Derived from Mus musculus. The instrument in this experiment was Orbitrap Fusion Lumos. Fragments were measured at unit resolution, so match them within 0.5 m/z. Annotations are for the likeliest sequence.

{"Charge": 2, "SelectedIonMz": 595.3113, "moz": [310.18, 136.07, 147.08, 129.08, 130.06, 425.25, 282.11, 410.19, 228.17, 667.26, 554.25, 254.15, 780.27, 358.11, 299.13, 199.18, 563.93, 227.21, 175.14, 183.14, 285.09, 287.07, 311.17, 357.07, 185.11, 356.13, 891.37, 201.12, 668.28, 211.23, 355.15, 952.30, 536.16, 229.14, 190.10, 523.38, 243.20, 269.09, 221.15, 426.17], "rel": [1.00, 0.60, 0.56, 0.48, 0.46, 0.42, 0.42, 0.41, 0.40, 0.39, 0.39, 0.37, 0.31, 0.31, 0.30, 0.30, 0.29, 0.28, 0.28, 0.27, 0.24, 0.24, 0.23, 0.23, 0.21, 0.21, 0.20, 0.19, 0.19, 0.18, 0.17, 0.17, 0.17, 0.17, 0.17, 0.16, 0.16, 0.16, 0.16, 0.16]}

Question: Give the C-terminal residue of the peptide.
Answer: Lysine [K].

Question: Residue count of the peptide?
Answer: Residue count: 10.

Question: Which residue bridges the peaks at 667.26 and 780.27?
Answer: They sit 113.01 apart, and that matches leucine or isoleucine (L/I) (residue mass 113.08).

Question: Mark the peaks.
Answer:
147.08  y1 +K
310.18  y2 +Y
425.25  y3 +D
554.25  y4 +E
667.26  y5 +L
780.27  y6 +L
183.14  b2 +[-18.0106]-EA
282.11  b3 +V
410.19  b4 +Q
523.38  b5 +L
129.08  y1-H2O
536.16  y4-H2O
891.37  y7-NH3
254.15  a3
136.07  Imm-Y
426.17  y3 13C
668.28  y5 13C

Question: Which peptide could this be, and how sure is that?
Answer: [-18.0106]-EAVQLLEDYK (0.99)